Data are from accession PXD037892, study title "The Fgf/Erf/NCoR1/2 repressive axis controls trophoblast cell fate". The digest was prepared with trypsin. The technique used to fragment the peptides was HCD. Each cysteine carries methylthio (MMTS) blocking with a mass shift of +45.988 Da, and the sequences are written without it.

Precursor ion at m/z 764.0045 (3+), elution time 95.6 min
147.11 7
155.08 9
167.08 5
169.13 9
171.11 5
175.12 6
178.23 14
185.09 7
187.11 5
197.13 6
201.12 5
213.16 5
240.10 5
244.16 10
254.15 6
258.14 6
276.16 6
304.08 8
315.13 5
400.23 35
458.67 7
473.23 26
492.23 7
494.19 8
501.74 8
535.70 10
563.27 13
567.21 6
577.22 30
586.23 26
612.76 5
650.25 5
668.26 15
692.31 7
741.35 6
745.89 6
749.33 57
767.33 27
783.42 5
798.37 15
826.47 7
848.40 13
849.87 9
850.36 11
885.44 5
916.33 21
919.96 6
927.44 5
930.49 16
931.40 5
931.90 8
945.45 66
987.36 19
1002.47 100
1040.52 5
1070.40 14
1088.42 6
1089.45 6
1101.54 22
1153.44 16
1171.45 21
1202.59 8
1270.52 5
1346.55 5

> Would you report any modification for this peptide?
No modifications to list.

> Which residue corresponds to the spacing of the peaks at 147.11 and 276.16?
A gap of 129.05 fits glutamate (E), residue mass 129.04.

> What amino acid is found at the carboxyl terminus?
Residue: lysine (K).

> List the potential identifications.
1. DAEHNTVCATTVGPVGEASEEK, probability 0.99

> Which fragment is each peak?
  147.11 y1
  155.08 int(GP)
  169.13 int(PV-CO)
  197.13 int(PV)
  201.12 int(TV)
  254.15 int(VGP)
  258.14 y2-H2O
  276.16 y2
  458.67 b8^2
  473.23 y9^2
  492.23 y4
  494.19 b9^2
  501.74 y10^2
  535.70 b10-H2O^2
  563.27 y5
  567.21 b5
  586.23 b11-H2O^2
  650.25 b6-H2O
  668.26 b6
  692.31 y6
  749.33 y7
  767.33 b7
  848.40 y8
  916.33 b8
  927.44 y9-H2O
  945.45 y9
  987.36 b9
  1002.47 y10
  1070.40 b10-H2O
  1101.54 y11
  1171.45 b11-H2O
  1202.59 y12
  1270.52 b12-H2O

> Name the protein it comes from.
Protein SON (Son, Q9QX47), residues 1573 to 1594.

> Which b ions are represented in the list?
b5, b6, b7, b8 and b9.